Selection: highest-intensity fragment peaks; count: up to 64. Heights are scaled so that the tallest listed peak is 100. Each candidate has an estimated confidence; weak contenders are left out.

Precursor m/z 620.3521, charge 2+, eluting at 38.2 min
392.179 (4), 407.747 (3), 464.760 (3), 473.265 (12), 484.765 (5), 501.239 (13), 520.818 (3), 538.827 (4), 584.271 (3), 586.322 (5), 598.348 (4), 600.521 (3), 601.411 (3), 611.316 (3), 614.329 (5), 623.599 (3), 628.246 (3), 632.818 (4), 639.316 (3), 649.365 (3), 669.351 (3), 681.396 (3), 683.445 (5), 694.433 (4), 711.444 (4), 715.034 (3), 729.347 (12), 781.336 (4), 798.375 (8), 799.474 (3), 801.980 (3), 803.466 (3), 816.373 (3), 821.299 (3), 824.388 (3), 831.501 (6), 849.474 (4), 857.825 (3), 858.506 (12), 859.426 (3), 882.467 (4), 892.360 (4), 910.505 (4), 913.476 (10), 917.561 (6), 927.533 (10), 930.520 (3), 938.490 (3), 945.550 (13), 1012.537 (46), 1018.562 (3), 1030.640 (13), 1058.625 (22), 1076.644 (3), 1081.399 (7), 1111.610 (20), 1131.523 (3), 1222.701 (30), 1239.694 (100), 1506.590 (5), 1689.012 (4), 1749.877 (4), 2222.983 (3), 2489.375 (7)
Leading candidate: KVVDRIFSLY
Posterior probability: 0.99
Molecular formula: C59H94N14O15; Bonds covered: 8 of 9; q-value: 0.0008; Measured neutral mass: 1238.690 Da; Residues whose order the peaks leave open: D4-R5
Peaks accounted for:
* 913.476 = y7
* 1012.537 = y8
* 1111.610 = y9
* 598.348 = b5
* 711.444 = b6
* 858.506 = b7
* 945.550 = b8
* 473.265 = b8++
* 1058.625 = b9
* 694.433 = b6-NH3
* 927.533 = b8-H2O
* 464.760 = b8-NH3++
* 520.818 = b9-H2O++
* 683.445 = a6
* 1030.640 = a9
* 1239.694 = precursor

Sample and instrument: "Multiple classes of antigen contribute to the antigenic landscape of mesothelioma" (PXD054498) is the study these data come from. Sample origin: Homo sapiens. Sample conditions: material: pleural effusion cells; clinical group: epithelioid malignant pleural mesothelioma; extract: HLA class I peptides (W6/32 immunoprecipitation). No protease digestion was performed before the peptides were measured. Recorded on Bruker Daltonics timsTOF series.